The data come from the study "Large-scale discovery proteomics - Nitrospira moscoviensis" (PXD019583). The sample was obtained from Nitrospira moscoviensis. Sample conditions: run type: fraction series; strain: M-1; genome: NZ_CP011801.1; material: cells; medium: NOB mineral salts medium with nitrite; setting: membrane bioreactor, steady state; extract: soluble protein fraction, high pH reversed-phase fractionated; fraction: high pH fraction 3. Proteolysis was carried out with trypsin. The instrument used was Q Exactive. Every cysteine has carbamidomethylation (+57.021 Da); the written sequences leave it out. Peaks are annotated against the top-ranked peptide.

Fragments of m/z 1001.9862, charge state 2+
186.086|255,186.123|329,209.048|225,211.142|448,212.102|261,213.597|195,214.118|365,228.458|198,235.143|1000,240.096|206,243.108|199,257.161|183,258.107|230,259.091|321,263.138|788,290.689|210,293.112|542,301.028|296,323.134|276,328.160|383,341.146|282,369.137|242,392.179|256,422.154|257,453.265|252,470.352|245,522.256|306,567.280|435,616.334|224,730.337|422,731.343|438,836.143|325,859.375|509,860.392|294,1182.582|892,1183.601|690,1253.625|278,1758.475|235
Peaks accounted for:
235.143 → a2
257.161 → y2-H2O
263.138 → b2
392.179 → b3
422.154 → internal YEE
453.265 → internal PLIE
567.280 → y4
616.334 → internal PLIEY
730.337 → y5
859.375 → y6
1182.582 → y9
1253.625 → y10
Top candidate: VYEEQTAPLIEYYEQK (fairly high)
Modifications: none
Calculated mass: 2001.9571 Da
Precursor error: +0.4 ppm
From protein: Adenylate kinase (adk, A0A0K2G9N7)
Location: 174-189